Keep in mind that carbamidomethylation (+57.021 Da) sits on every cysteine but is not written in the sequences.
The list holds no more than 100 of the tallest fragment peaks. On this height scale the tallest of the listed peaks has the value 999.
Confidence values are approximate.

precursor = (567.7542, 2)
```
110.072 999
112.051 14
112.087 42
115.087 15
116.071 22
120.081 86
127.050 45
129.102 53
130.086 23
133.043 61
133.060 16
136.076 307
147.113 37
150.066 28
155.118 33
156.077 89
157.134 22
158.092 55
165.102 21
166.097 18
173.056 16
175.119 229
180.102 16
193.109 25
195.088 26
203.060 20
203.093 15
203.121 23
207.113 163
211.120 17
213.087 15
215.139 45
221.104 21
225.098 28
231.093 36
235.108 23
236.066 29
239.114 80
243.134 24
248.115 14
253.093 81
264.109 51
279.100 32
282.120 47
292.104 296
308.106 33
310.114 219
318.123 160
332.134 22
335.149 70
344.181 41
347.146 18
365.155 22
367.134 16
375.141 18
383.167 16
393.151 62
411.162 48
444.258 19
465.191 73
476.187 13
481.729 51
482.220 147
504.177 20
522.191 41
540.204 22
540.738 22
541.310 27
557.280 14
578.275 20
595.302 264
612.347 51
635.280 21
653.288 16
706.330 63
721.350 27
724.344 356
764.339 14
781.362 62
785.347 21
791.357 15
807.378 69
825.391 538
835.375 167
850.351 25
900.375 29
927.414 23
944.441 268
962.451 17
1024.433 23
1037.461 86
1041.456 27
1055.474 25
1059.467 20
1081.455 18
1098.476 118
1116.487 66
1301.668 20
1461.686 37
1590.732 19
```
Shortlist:
1) GDHTELFCR (0.99)
Modifications: only the fixed ones; Monoisotopic mass: 1133.4924 Da; Share of listed intensity explained: 67%; Bond coverage: 7 of 8; Measured neutral mass: 1133.494 Da
Fragment ions:
175.119,y1
335.149,y2
482.220,y3
595.302,y4
724.344,y5
825.391,y6
962.451,y7
481.729,y7²⁺
173.056,b2
310.114,b3
411.162,b4
540.204,b5
653.288,b6
158.092,y1-NH3
318.123,y2-NH3
465.191,y3-NH3
578.275,y4-NH3
706.330,y5-H2O
807.378,y6-H2O
944.441,y7-H2O
1059.467,y8-H2O
292.104,b3-H2O
393.151,b4-H2O
522.191,b5-H2O
635.280,b6-H2O
282.120,a3
383.167,a4
211.120,internal HT-CO
215.139,internal EL-CO
221.104,internal HT-H2O
225.098,internal DH-CO
239.114,internal HT
243.134,internal EL
253.093,internal DH
308.106,internal FC
344.181,internal TEL
110.072,immonium H
112.087,immonium R-NH3
120.081,immonium F
133.043,immonium C(cam)

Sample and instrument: Species in the dataset: Spodoptera frugiperda and Trichoplusia ni. Sample conditions: strain: Sf21; material: cells; extract: tryptic peptides, high pH reversed-phase prefractionated; method: MaxQuant Andromeda peak list, HCD FTMS. Proteins were cut into peptides with trypsin. Multiply charged fragments may be listed at their singly charged m/z, since the data were charge-deconvoluted.